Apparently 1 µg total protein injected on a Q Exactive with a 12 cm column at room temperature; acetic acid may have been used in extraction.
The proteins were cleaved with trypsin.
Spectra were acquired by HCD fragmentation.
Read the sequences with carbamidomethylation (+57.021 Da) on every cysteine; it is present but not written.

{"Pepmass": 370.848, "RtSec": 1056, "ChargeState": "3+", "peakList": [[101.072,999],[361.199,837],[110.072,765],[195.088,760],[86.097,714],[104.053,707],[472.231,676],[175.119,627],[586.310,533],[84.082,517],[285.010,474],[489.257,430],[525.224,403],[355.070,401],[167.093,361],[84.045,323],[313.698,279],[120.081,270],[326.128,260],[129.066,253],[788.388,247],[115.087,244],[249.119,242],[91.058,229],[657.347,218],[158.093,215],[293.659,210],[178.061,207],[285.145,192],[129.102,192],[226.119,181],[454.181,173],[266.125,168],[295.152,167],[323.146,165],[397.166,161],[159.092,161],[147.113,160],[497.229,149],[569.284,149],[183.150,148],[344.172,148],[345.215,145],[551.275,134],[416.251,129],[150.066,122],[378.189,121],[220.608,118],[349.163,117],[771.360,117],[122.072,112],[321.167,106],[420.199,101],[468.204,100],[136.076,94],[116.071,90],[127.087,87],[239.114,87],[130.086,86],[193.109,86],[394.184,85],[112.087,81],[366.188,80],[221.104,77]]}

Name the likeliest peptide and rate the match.
#1 GAGHMAPQWR 0.99

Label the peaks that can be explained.
- a2, 101.072
- y2, 361.199
- Imm-H, 110.072
- int GH, 195.088
- Imm-M, 104.053
- y3-17, 472.231
- y1, 175.119
- y4, 586.310
- y3, 489.257
- b6, 525.224
- int GH-28, 167.093
- Imm-Q-17, 84.045
- int GHM, 326.128
- b2, 129.066
- y6, 788.388
- y5, 657.347
- a3, 158.093
- y4^2+, 293.659
- y4-17^2+, 285.145
- int PQ, 226.119
- int AGH, 266.125
- a4, 295.152
- b4, 323.146
- int AGHM, 397.166
- Imm-W, 159.092
- a6, 497.229
- y4-17, 569.284
- y2-17, 344.172
- y6-17, 771.360
- Imm-R-17, 112.087